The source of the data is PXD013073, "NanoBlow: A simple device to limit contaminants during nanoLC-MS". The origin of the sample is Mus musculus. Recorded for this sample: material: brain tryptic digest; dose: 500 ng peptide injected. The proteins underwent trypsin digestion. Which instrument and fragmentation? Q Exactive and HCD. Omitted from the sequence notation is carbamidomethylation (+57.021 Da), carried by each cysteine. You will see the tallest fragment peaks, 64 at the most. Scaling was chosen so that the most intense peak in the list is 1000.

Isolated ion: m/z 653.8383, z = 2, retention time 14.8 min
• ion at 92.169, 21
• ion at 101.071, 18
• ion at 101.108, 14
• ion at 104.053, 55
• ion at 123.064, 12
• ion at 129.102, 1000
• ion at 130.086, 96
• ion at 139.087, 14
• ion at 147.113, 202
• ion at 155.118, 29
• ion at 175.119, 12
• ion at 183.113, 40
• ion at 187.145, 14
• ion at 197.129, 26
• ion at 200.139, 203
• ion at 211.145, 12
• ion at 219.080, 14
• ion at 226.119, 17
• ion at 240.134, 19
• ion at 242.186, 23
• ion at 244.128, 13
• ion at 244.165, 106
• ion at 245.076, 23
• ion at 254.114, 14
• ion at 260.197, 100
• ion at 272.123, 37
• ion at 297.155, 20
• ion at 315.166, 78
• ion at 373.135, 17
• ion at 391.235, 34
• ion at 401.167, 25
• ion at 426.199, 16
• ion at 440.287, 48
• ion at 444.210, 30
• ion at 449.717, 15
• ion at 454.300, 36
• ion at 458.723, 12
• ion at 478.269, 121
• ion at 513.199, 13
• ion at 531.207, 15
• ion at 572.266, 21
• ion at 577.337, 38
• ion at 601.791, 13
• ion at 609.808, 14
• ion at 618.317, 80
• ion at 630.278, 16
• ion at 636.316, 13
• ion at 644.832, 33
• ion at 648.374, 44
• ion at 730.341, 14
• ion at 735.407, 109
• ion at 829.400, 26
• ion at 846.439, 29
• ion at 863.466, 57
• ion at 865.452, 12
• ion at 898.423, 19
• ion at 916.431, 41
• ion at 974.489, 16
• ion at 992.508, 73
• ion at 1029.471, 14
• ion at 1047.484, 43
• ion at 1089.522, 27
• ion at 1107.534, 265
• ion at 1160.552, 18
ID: AKDEQSAVSMLK
Assignment confidence: 99%
Modified residues: none | Chemical formula: C54H95N15O20S | Monoisotopic mass: 1305.6599 Da | Error: +1.7 ppm | Matched intensity: 86% | Backbone bonds with an ion: 11 of 11 | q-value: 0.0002 | Protein match: Spectrin beta chain, non-erythrocytic 1 (Sptbn1, Q62261) | Observed mass: 1305.662 Da | Order not fixed by the main ion series: none
What each peak is:
• ion at 92.169, 21 [unknown]
• ion at 101.071, 18 [immonium Q]
• ion at 101.108, 14 [immonium K]
• ion at 104.053, 55 [immonium M]
• ion at 123.064, 12 [unknown]
• ion at 129.102, 1000 [y1-H2O+]
• ion at 130.086, 96 [y1-NH3+]
• ion at 139.087, 14 [unknown]
• ion at 147.113, 202 [y1+]
• ion at 155.118, 29 [unknown]
• ion at 175.119, 12 [unknown]
• ion at 183.113, 40 [b2-NH3+]
• ion at 187.145, 14 [unknown]
• ion at 197.129, 26 [unknown]
• ion at 200.139, 203 [b2+]
• ion at 211.145, 12 [unknown]
• ion at 219.080, 14 [internal SM]
• ion at 226.119, 17 [unknown]
• ion at 240.134, 19 [unknown]
• ion at 242.186, 23 [y2-H2O+]
• ion at 244.128, 13 [internal KD]
• ion at 244.165, 106 [unknown]
• ion at 245.076, 23 [internal DE]
• ion at 254.114, 14 [unknown]
• ion at 260.197, 100 [y2+]
• ion at 272.123, 37 [unknown]
• ion at 297.155, 20 [b3-H2O+]
• ion at 315.166, 78 [b3+]
• ion at 373.135, 17 [internal DEQ]
• ion at 391.235, 34 [y3+]
• ion at 401.167, 25 [unknown]
• ion at 426.199, 16 [b4-H2O+]
• ion at 440.287, 48 [unknown]
• ion at 444.210, 30 [b4+]
• ion at 449.717, 15 [b9-H2O++]
• ion at 454.300, 36 [unknown]
• ion at 458.723, 12 [b9++]
• ion at 478.269, 121 [y4+]
• ion at 513.199, 13 [unknown]
• ion at 531.207, 15 [unknown]
• ion at 572.266, 21 [b5+]
• ion at 577.337, 38 [y5+]
• ion at 601.791, 13 [unknown]
• ion at 609.808, 14 [y11-NH3++]
• ion at 618.317, 80 [y11++]
• ion at 630.278, 16 [unknown]
• ion at 636.316, 13 [unknown]
• ion at 644.832, 33 [parent-H2O++]
• ion at 648.374, 44 [y6+]
• ion at 730.341, 14 [b7+]
• ion at 735.407, 109 [y7+]
• ion at 829.400, 26 [b8+]
• ion at 846.439, 29 [y8-NH3+]
• ion at 863.466, 57 [y8+]
• ion at 865.452, 12 [unknown]
• ion at 898.423, 19 [b9-H2O+]
• ion at 916.431, 41 [b9+]
• ion at 974.489, 16 [y9-H2O+]
• ion at 992.508, 73 [y9+]
• ion at 1029.471, 14 [b10-H2O+]
• ion at 1047.484, 43 [b10+]
• ion at 1089.522, 27 [y10-H2O+]
• ion at 1107.534, 265 [y10+]
• ion at 1160.552, 18 [b11+]